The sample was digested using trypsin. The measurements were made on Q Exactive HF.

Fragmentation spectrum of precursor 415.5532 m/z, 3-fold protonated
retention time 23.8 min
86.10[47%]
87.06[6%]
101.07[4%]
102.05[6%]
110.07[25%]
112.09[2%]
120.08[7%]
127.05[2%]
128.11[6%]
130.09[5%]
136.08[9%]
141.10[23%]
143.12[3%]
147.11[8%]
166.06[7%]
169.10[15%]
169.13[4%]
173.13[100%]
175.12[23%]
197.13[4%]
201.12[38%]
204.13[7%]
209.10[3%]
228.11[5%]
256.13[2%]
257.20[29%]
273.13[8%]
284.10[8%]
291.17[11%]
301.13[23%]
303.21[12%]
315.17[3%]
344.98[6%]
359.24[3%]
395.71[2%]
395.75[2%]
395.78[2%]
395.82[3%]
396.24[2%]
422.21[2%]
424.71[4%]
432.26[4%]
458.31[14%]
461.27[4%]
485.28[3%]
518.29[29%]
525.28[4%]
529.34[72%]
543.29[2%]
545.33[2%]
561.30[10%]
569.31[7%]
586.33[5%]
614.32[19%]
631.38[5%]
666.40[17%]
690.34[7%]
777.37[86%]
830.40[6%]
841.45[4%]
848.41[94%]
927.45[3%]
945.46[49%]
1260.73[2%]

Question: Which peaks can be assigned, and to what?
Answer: 173.13 (a2); 848.41 (y7); 777.37 (y6); 945.46 (y8); 86.10 (imm L/I); 201.12 (b2); 141.10 (int(PA-CO)); 175.12 (y1); 169.10 (int(PA)); 303.21 (y2); 561.30 (y4); 690.34 (y5); 102.05 (imm E); 830.40 (y7-H2O); 432.26 (y3); 197.13 (int(VP)); 169.13 (int(VP-CO)); 424.71 (y7++); 927.45 (y8-H2O); 256.13 (int(PAS)); 112.09 (imm R-NH3); 543.29 (y4-H2O)

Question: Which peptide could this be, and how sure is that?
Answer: SIVPASEEEKR 0.99
Probably co-isolated: RKEAEIGGLSGK, 3+, precursor 415.57. Ions: 147.11 (y1); 204.13 (y2); 291.17 (y3); 461.27 (y5); 485.28 (b4); 518.29 (y6); 614.32 (b5); 631.38 (y7); 841.45 (b8)